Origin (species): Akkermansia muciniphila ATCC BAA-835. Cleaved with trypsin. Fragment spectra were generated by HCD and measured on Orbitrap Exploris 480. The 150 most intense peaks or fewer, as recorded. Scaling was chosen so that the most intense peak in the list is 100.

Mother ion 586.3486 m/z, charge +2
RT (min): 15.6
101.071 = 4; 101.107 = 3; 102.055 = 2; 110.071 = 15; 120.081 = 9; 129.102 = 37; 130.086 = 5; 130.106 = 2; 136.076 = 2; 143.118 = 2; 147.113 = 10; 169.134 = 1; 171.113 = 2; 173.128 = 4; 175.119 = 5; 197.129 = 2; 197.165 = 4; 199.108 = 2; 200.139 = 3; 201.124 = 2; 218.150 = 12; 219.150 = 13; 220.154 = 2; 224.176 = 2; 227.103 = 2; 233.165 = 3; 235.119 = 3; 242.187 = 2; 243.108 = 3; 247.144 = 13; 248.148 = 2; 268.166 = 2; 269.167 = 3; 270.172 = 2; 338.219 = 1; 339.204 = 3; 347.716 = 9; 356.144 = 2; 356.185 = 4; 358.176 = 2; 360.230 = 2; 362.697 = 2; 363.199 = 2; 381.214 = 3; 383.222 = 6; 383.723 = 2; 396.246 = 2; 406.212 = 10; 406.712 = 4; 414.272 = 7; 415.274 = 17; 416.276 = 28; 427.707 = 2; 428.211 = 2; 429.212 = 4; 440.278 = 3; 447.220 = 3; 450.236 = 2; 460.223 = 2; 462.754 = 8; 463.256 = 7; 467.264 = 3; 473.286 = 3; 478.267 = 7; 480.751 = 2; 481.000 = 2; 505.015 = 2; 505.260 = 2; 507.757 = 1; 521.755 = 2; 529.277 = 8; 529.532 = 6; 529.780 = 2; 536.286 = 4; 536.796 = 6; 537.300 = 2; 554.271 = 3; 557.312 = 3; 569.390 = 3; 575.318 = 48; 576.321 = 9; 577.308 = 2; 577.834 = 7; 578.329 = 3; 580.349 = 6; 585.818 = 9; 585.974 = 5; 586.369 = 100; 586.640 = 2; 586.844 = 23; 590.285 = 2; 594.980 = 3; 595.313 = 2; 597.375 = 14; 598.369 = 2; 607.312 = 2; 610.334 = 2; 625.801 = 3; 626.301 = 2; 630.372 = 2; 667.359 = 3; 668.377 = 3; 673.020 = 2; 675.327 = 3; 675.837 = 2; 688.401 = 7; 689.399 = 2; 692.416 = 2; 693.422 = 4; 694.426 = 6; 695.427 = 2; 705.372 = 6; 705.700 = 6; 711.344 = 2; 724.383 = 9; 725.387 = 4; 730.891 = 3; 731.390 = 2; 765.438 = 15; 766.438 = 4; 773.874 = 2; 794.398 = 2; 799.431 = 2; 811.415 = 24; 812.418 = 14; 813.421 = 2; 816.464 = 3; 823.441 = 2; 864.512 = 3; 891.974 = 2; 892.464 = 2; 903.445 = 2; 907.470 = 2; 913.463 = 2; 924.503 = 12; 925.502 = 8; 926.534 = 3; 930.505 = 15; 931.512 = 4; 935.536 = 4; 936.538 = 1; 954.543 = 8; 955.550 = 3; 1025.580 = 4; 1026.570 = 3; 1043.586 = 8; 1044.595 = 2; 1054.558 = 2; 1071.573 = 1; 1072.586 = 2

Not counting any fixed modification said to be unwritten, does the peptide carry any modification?
Nope.

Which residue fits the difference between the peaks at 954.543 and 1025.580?
Spacing 71.037 -> alanine (A), residue mass 71.037.

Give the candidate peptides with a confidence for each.
KLNQLPPYAK (confidence 0.99)

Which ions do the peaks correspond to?
575.318 → y5
129.102 → y1-H2O
930.505 → y8
597.375 → b5
218.150 → y2
147.113 → y1
347.716 → b6++
576.321 → y5 isotope
1043.586 → y9
954.543 → b8
688.401 → y6
577.834 → precursor-NH3++
478.267 → y4
694.426 → b6
580.349 → b5-NH3
130.086 → y1-NH3
1025.580 → b9
931.512 → y8 isotope
429.212 → int PPYA
101.071 → Imm-Q
955.550 → b8 isotope
467.264 → b4-NH3
200.139 → y2-H2O
101.107 → a1
816.464 → y7
339.204 → b3-NH3
381.214 → y3
1026.570 → y9-NH3
201.124 → y2-NH3
242.187 → b2
799.431 → y7-NH3
224.176 → b2-H2O
1044.595 → y9 isotope
396.246 → b7++
695.427 → b6 isotope
358.176 → int PPY
130.106 → y1-H2O isotope
136.076 → Imm-Y
689.399 → y6 isotope
338.219 → b3-H2O

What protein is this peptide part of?
Sel1 domain protein repeat-containing protein (Amuc_2163, B2UPU2), residues 370 to 379.

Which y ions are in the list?
y1, y2, y3, y4, y5, y6, y7, y8 and y9.

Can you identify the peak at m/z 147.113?
m/z 147.113 represents y1, namely the last residue (K), charge 1+.